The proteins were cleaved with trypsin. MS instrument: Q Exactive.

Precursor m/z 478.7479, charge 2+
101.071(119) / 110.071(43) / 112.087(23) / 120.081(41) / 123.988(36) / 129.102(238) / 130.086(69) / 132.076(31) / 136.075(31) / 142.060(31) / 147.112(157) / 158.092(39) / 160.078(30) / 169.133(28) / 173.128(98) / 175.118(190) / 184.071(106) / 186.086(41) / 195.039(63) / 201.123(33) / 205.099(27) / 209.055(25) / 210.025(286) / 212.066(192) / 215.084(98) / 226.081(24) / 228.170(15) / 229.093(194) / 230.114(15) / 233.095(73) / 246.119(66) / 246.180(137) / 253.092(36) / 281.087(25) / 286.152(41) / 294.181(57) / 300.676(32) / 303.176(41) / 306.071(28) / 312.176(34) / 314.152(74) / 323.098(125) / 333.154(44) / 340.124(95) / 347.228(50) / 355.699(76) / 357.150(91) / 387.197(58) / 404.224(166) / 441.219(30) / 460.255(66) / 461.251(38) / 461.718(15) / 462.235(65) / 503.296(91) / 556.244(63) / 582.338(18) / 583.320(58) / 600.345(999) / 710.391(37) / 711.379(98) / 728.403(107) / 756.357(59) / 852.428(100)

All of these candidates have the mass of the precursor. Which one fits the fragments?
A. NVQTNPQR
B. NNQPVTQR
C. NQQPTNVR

B, namely NNQPVTQR. The b and y ions that match come to 2 for A, 9 for B and 1 for C.

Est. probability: 99%
What each peak is: immonium Q (101.07), immonium R-17 (112.09), y1-17 (158.09), int(VT-28) (173.13), y1 (175.12), int(VT) (201.12), b2-17 (212.07), b2 (229.09), int(TQ) (230.11), y2-17 (286.15), y5^2 (300.68), y2 (303.18), b3-17 (340.12), y6-18^2 (355.70), b3 (357.15), y3-17 (387.20), y3 (404.22), y4 (503.30), y5-18 (582.34), y5-17 (583.32), y5 (600.35), y6-18 (710.39), y6-17 (711.38), y6 (728.40)